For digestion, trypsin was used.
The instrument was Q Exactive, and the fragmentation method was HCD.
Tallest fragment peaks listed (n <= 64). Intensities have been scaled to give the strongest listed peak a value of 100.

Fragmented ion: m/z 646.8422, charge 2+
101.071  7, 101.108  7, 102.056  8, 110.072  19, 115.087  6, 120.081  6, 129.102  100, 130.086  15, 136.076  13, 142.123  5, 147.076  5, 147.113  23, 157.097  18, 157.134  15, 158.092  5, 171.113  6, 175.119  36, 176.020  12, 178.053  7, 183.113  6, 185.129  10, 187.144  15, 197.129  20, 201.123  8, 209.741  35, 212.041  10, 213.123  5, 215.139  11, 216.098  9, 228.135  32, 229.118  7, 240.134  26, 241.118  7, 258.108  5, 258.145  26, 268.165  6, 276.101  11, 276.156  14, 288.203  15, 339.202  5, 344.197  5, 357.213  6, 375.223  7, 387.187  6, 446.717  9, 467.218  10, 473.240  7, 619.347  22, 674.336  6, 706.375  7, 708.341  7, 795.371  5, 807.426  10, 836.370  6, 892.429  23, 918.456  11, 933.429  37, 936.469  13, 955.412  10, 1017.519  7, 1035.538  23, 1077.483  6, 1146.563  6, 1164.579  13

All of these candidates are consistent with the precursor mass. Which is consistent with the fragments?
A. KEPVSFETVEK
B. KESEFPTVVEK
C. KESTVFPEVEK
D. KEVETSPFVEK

Answer: D, KEVETSPFVEK.

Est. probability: 0.99
Marked peaks: [(101.108, "a1"), (102.056, "imm E"), (120.081, "imm F"), (129.102, "y1-H2O"), (130.086, "y1-NH3"), (147.113, "y1"), (240.134, "b2-H2O"), (241.118, "b2-NH3"), (258.145, "b2"), (276.156, "y2"), (339.202, "b3-H2O"), (344.197, "internal-PFV"), (357.213, "b3"), (375.223, "y3"), (473.240, "internal-PFVE"), (619.347, "y5"), (674.336, "b6"), (706.375, "y6"), (807.426, "y7"), (918.456, "b8"), (936.469, "y8"), (1017.519, "b9"), (1035.538, "y9"), (1146.563, "b10"), (1164.579, "y10")]